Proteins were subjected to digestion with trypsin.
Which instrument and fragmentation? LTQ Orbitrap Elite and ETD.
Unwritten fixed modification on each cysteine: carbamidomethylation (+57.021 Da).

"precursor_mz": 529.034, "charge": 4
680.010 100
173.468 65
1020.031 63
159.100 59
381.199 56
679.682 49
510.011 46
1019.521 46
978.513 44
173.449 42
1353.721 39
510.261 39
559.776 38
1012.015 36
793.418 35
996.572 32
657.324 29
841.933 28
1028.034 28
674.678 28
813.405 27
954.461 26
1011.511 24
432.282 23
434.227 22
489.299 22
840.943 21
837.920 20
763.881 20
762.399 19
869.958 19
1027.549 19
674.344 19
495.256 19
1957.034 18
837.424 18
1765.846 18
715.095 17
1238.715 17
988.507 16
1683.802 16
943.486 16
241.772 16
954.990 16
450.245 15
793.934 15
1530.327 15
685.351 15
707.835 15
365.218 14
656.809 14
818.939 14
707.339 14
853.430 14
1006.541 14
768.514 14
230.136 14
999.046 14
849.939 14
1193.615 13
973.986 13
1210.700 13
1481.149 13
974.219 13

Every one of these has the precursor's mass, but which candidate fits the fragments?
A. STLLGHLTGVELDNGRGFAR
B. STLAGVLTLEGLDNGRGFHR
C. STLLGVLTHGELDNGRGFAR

C
Counting the matched c and z ions gives 15 for A, 2 for B and 18 for C.

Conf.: near certain
Assignments: 159.10 z1, 381.20 z7++, 978.51 c19++, 1353.72 c13, 559.78 z10++, 996.57 c10, 841.93 z16++, 813.41 z15++, 432.28 c4, 434.23 z4, 489.30 c5, 840.94 c16++, 763.88 z14++, 762.40 z7+H, 495.26 z9++, 1238.72 c12, 450.25 y4, 707.84 z13++ isotope, 656.81 z12++, 707.34 z13++, 230.14 z2